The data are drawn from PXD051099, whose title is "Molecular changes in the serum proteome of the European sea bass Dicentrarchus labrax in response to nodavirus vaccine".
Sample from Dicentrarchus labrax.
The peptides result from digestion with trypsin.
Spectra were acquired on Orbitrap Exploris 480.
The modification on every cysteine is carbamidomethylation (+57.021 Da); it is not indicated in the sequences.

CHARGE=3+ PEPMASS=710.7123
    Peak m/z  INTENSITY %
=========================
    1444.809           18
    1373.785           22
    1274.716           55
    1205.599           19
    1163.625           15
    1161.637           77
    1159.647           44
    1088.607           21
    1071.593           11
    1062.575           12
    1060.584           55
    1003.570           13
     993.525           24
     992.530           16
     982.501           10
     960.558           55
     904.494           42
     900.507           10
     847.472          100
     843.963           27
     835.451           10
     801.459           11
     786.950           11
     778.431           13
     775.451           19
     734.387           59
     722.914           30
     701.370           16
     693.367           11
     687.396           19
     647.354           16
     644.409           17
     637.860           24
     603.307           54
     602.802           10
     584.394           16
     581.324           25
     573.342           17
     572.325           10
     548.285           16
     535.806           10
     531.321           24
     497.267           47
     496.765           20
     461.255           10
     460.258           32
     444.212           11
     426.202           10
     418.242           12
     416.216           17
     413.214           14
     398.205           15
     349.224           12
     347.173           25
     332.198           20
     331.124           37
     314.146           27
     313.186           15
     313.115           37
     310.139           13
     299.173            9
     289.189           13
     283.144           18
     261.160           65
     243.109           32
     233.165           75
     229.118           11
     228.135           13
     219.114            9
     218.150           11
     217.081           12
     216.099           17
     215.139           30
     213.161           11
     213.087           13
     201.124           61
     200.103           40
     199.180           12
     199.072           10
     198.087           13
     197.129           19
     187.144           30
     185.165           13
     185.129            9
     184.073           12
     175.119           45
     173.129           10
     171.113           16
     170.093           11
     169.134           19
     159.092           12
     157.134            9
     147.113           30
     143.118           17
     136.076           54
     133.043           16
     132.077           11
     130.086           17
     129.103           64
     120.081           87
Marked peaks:
* 175.119 = y1
* 418.242 = y3
* 531.321 = y4
* 644.409 = y5
* 775.451 = y6
* 904.494 = y7
* 1003.570 = y8
* 1060.584 = y9
* 1161.637 = y10
* 581.324 = y10^2
* 1274.716 = y11
* 637.860 = y11^2
* 1373.785 = y12
* 687.396 = y12^2
* 1444.809 = y13
* 722.914 = y13^2
* 786.950 = y14^2
* 843.963 = y15^2
* 900.507 = y16^2
* 216.099 = b3
* 331.124 = b4
* 444.212 = b5
* 778.431 = y14-17^2
* 835.451 = y15-17^2
* 198.087 = b3-18
* 313.115 = b4-18
* 426.202 = b5-18
* 416.216 = a5
* 299.173 = internal-QAV
* 314.146 = internal-NQA
* 413.214 = internal-NQAV
Candidate peptides: {"GGTDINQAVLTGVEMLLKDR": "99%"}
PTMs: none
Molecular formula: C90H156N26O31S
Precursor error: +0.0 ppm
Matched intensity: 31%
Bond coverage: 16 of 19
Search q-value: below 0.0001
Organism: Dicentrarchus labrax
Neutral mass: 2129.115 Da
Order not shown by the fragments: G1-T3, K18-D19
Looks chimeric with: IFAQIISVCVAAK/2 at m/z 710.40, with y1 147.113, y2 218.150, b2 261.160, y3 289.189, b3 332.198, b4 460.258, y5 548.285, b5 573.342, y6 647.354, y7 734.387, y8 847.472, y9 960.558, y11 1159.647